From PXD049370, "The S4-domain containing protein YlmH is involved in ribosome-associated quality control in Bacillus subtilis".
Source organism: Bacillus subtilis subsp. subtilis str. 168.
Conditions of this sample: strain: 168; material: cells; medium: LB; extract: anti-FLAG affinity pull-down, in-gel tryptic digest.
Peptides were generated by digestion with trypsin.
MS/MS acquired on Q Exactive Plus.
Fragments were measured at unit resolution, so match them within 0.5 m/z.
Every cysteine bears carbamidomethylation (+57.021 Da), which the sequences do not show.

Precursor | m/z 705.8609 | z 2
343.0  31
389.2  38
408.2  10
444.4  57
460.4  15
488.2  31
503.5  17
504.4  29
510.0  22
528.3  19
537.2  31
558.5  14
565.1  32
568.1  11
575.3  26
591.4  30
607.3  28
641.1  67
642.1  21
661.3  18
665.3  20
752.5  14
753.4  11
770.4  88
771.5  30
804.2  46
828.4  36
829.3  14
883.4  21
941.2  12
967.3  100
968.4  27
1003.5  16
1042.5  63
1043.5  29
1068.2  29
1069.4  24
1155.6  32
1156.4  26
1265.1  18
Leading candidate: (-17.03)-QSISEIYYTPVK
Confidence in the match: 0.90
Other possibilities: -
Modifications: cyclisation to pyroglutamate on the N-terminus; Formula: C66H99N13O21; Precursor error: -0.4 ppm; Matched intensity: 51%; Cleavages seen: 5 of 11; Precursor neutral mass: 1409.707 Da; Residues the ladder does not order: Q1-E5, P10-K12
Assignments:
343.0  31 <y3>
389.2  38 <unassigned>
408.2  10 <unassigned>
444.4  57 <y4>
460.4  15 <unassigned>
488.2  31 <unassigned>
503.5  17 <unassigned>
504.4  29 <unassigned>
510.0  22 <b5-H2O>
528.3  19 <b5>
537.2  31 <unassigned>
558.5  14 <unassigned>
565.1  32 <unassigned>
568.1  11 <unassigned>
575.3  26 <unassigned>
591.4  30 <unassigned>
607.3  28 <y5>
641.1  67 <b6>
642.1  21 <b6 iso1>
661.3  18 <unassigned>
665.3  20 <unassigned>
752.5  14 <unassigned>
753.4  11 <unassigned>
770.4  88 <y6>
771.5  30 <y6 iso1>
804.2  46 <b7>
828.4  36 <unassigned>
829.3  14 <unassigned>
883.4  21 <y7>
941.2  12 <unassigned>
967.3  100 <b8>
968.4  27 <b8 iso1>
1003.5  16 <unassigned>
1042.5  63 <unassigned>
1043.5  29 <unassigned>
1068.2  29 <b9>
1069.4  24 <b9 iso1>
1155.6  32 <unassigned>
1156.4  26 <unassigned>
1265.1  18 <unassigned>